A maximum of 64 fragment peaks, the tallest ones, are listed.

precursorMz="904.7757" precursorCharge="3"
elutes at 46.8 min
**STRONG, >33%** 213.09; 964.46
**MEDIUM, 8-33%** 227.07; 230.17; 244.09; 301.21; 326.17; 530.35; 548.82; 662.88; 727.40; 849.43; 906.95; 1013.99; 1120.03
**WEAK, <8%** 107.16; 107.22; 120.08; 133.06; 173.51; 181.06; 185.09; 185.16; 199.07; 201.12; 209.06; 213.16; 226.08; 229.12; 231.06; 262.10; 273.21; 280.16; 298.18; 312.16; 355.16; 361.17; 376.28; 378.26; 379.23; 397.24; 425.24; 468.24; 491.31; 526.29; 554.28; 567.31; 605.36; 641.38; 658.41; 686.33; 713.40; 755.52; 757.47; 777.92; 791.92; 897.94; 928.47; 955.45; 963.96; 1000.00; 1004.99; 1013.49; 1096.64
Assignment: [+229.1629]-APK[+229.1629]PEDIDEEDDDVPDLVEN [firm, 99%]
Modifications: a TMT 6/10/11-plex tag on the N-terminus and a TMT 6/10/11-plex tag on K3
Monoisotopic mass: 2711.3067 Da
Mass error: -0.5 ppm
Matched intensity: 80%
Bonds covered: 16 of 19
Source protein: Transcription factor BTF3 homolog 4 (BTF3L4, Q96K17)
Protein positions: 129-148
Fragment matches: 133.06 (y1), 262.10 (y2), 361.17 (y3), 686.33 (y6), 301.21 (b1), 755.52 (b3), 378.26 (b3++), 491.31 (b5++), 1096.64 (b6), 548.82 (b6++), 605.36 (b7++), 662.88 (b8++), 727.40 (b9++), 791.92 (b10++), 849.43 (b11++), 906.95 (b12++), 964.46 (b13++), 1013.99 (b14++), 1120.03 (b16++), 244.09 (y2-H2O), 897.94 (b12-H2O++), 955.45 (b13-H2O++), 1004.99 (b14-H2O++), 273.21 (a1), 185.09 (internal PD-CO), 185.16 (internal LV-CO), 201.12 (internal DI-CO), 213.09 (internal PD), 213.16 (internal LV), 229.12 (internal DI), 231.06 (internal DD), 312.16 (internal DVP), 326.17 (internal PDL), 425.24 (internal VPDL), 554.28 (internal PDLVE), 230.17 (intact tag)

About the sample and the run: The sample was obtained from Homo sapiens. Phosphoproteomic comparison of non-functioning pituitary neuroendocrine tumours grouped as non-invasive/non-recurrent, invasive and recurrent, aiming to find phosphorylation markers of recurrence after surgery. Tumour lysates were pooled per subgroup, TMT 4-plex labelled, combined, fractionated into 12 fractions and each fraction run in duplicate. Sample conditions: material: pituitary tumour tissue; clinical group: non-functioning pituitary tumour; extract: TiO2 phosphopeptide enrichment; tmt channels: non-invasive/non-recurrent (126), invasive (127, 129), recurrent (130); fraction: bRPLC fraction 12. Protease: trypsin. Setup: LTQ Orbitrap, HCD.